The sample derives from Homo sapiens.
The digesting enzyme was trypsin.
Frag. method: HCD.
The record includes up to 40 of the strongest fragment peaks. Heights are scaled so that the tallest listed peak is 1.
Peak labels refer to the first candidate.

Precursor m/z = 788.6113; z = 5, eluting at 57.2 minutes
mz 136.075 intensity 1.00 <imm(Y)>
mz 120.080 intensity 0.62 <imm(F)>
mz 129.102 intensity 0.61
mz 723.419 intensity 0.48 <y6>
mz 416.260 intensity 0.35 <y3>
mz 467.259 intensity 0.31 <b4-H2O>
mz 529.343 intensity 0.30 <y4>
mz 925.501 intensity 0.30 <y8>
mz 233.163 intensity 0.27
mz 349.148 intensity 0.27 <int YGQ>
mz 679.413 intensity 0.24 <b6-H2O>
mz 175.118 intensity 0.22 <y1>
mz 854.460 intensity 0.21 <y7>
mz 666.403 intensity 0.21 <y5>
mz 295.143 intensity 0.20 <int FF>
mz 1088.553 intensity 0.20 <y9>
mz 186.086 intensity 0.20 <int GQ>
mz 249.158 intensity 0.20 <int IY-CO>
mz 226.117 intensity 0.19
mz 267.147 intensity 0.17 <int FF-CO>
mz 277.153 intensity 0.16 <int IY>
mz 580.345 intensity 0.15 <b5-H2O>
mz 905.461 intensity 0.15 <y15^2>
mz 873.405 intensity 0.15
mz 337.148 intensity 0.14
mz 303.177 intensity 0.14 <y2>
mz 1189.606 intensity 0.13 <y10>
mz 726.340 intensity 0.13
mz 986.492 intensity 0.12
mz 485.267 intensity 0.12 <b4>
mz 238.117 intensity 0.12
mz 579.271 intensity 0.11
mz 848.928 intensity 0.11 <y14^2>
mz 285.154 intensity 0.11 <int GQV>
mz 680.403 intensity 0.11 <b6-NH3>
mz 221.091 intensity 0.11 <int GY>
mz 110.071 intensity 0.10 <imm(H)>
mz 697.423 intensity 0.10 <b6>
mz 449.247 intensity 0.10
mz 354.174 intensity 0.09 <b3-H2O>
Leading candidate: ENKILVKETGYFFIYGQVLYTDKTYAMGHLIQR
P(correct): 0.90
Modified residues: none | Calculated mass: 3938.0441 Da | Explained intensity: 78% | Species: Homo sapiens | Observed mass: 3938.020 Da